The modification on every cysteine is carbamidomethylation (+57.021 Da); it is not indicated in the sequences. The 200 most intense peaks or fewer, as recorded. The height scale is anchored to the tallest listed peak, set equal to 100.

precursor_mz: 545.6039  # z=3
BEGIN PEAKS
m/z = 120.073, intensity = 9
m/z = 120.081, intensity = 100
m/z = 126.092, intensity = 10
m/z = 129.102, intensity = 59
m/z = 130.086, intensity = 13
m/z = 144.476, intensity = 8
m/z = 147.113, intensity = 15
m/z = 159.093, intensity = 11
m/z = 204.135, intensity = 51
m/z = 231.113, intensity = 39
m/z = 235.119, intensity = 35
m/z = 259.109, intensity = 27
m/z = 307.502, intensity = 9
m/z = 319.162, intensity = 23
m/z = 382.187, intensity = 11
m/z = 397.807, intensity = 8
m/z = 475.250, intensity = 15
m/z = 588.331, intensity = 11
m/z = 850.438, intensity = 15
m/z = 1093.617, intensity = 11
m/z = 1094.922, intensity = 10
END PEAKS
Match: QFGAPHFFDIGVDGK
Estimated confidence: 90%
Mods: none; Elemental formula: C77H107N19O21; Cleavages seen: 6 of 14; From protein: Transmembrane protein (LtaPh_2706600, A0A640KJ33); Residues: 98-112; Organism: Leishmania tarentolae; Neutral mass: 1633.790 Da; Order not shown by the fragments: Q1-F7, F8-D9, G11-V12
Peaks accounted for: 120.081 F immonium, 129.102 y1-H2O, 130.086 y1-NH3, 147.113 y1, 204.135 y2, 235.119 int. PH, 259.109 b2-NH3, 319.162 y3, 382.187 int. PHF, 475.250 y5, 588.331 y6, 850.438 y8

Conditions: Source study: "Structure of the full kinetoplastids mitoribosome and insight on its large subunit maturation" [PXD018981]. Species listed for the study: Leishmania tarentolae and Trypanosoma cruzi cruzi. The protease used was trypsin. Fragmentation: HCD; instrument: Q Exactive.